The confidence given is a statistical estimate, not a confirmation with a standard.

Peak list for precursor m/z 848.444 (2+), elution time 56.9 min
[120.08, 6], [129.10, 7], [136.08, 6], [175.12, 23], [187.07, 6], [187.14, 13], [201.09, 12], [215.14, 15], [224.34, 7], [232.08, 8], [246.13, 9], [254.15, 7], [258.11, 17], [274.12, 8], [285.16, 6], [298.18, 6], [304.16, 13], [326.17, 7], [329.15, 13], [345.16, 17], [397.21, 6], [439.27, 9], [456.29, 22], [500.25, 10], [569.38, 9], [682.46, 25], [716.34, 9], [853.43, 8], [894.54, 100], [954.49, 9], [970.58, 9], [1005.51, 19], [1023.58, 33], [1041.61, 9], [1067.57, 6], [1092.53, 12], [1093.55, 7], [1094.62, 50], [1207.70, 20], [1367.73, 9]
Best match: AGEAC[+57.0215]LAEPDILPALR, probability 99%
Calculated monoisotopic mass: 1694.8662 Da
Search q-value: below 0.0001
Stretches of unproven order: A1-E3, P9-D10, P13-L15
Assigned peaks:
894.54 y8
1094.62 y10
1023.58 y9
682.46 y6
175.12 y1
456.29 y4
1207.70 y11
258.11 b3
345.16 int(AC[+57.0215]L)
329.15 b4
201.09 int(EA)
246.13 int(C[+57.0215]L-28)
1367.73 y12
569.38 y5
439.27 y4-17
232.08 int(AC[+57.0215])
274.12 int(C[+57.0215]L)
326.17 int(PDI)
187.07 int(GE)

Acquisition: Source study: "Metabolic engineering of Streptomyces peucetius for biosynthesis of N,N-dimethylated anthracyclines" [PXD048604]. Organism of origin: Streptomyces peucetius subsp. caesius. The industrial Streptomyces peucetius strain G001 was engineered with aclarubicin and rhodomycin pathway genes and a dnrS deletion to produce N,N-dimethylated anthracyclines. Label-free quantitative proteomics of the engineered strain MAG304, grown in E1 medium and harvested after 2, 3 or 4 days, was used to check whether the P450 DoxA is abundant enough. The protease used was trypsin. The mass spectrometer used was Q Exactive HF, with HCD as the fragmentation method.